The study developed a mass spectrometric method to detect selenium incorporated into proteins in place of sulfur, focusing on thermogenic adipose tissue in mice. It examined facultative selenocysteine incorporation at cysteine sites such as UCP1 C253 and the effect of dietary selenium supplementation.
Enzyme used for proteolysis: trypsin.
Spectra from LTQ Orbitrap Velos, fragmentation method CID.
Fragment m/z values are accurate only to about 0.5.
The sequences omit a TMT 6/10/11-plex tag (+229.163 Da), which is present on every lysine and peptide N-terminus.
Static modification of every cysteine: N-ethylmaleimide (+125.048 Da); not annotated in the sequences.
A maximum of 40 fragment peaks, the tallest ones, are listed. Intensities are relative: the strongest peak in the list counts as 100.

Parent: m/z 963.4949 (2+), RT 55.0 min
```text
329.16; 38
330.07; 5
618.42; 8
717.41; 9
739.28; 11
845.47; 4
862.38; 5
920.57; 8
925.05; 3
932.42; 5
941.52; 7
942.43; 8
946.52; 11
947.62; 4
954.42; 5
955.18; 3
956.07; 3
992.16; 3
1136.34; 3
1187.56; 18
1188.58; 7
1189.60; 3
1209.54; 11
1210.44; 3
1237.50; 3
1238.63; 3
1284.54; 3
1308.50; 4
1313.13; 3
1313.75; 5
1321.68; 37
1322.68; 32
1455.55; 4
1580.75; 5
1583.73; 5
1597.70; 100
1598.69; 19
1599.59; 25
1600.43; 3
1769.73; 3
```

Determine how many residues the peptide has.
Its length is 15 residues.

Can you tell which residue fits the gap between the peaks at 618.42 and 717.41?
The residue mass of valine (V) is 99.07, which matches the gap of 98.99.

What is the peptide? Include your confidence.
IQFVGACNPPTDPGR (prob. 99%)

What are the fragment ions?
1597.70 b(12) | 329.16 y(3) | 1598.69 b(12) isotope | 1187.56 b(8) | 1209.54 y(11) | 739.28 y(7) | 717.41 b(4) | 618.42 b(3) | 1188.58 b(8) isotope | 1580.75 b(12)-NH3 | 1583.73 y(14) | 954.42 precursor-H2O^2+ | 1308.50 y(12) | 845.47 b(6) | 1455.55 y(13) | 1210.44 y(11) isotope | 1284.54 b(9)